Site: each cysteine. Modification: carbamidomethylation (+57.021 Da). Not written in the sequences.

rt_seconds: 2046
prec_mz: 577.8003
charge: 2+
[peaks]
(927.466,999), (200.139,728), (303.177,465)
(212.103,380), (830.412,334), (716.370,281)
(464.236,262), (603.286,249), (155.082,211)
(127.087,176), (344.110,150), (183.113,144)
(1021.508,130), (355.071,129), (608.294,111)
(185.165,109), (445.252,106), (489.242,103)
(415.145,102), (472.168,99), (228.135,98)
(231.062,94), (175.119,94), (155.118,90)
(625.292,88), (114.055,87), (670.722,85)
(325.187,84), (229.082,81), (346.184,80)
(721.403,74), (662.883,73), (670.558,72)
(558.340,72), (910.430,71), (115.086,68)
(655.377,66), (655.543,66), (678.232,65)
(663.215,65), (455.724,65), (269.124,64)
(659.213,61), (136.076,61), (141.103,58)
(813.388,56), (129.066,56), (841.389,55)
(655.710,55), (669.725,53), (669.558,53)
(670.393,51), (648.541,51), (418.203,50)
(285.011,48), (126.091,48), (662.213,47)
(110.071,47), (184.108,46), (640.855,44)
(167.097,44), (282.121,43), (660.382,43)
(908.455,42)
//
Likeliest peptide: QVPEPGERSR
Confidence in the match: 90%
Mass error: +1.8 ppm | Explained intensity: 35% | Cleavages seen: 3 of 9 | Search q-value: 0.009 | Measured neutral mass: 1153.586 Da
Peak annotations: 175.12 -> y(1), 200.14 -> a(2), 228.14 -> b(2), 325.19 -> b(3), 455.72 -> y(8)-NH3(2+), 464.24 -> y(8)(2+), 813.39 -> y(7)-NH3, 830.41 -> y(7), 910.43 -> y(8)-NH3, 927.47 -> y(8)

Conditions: This sample is of Mus musculus origin. Cleavage enzyme: trypsin. Spectra were acquired by HCD fragmentation; the instrument was Orbitrap Exploris 480.